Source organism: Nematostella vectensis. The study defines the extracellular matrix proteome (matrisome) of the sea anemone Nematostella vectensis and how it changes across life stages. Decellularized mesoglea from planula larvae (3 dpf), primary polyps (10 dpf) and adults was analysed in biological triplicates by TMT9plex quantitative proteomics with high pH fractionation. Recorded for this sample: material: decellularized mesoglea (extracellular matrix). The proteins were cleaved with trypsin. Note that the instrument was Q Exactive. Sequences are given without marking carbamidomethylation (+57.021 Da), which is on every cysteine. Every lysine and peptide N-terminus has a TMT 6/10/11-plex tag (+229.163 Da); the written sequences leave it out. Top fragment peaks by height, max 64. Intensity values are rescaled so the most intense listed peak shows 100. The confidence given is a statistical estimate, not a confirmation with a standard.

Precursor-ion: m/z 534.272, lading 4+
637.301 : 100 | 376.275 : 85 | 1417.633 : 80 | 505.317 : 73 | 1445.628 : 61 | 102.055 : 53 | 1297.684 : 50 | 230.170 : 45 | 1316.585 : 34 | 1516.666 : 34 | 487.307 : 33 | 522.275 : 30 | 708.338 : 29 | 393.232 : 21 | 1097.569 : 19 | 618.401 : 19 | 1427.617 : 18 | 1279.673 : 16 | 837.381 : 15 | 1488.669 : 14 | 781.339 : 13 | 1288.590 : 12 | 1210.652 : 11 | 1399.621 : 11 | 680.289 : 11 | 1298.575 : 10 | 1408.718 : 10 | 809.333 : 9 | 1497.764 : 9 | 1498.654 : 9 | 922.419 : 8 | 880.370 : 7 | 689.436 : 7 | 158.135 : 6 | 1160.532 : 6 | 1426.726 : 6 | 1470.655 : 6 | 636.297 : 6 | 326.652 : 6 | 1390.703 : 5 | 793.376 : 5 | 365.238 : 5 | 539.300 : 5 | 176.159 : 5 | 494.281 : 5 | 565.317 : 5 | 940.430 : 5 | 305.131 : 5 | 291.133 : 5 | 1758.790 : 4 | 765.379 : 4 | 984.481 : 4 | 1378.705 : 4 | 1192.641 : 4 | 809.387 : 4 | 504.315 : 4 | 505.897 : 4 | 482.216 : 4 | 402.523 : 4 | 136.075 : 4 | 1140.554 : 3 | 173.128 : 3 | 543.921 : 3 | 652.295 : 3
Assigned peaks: y1 (376.275), y2 (505.317), y3 (618.401), y4 (689.436), y6 (984.481), y7 (1097.569), y8 (1210.652), y9 (1297.684), y10 (1426.726), y11 (1497.764), b1 (393.232), b2 (522.275), b3 (637.301), b4 (708.338), b5 (837.381), b10 (1445.628), b11 (1516.666), b13 (1758.790), y2-H2O (487.307), y8-H2O (1192.641), y9-H2O (1279.673), y10-H2O (1408.718), b10-H2O (1427.617), b11-H2O (1498.654), a1 (365.238), a2 (494.281), a5 (809.387), a10 (1417.633), a11 (1488.669), immonium E (102.055), immonium Y (136.075), tag ion (230.170)
Possible peptides: {"YEDAESLLQEALEK and a calcium ion in place of two protons (+37.947 Da), position not fixed by the fragments": "90%"}
From protein: Coatomer subunit epsilon (NEMVEDRAFT_v1g227384, A7SPR7) | Position in protein: 221-234 | Protein's organism: Nematostella vectensis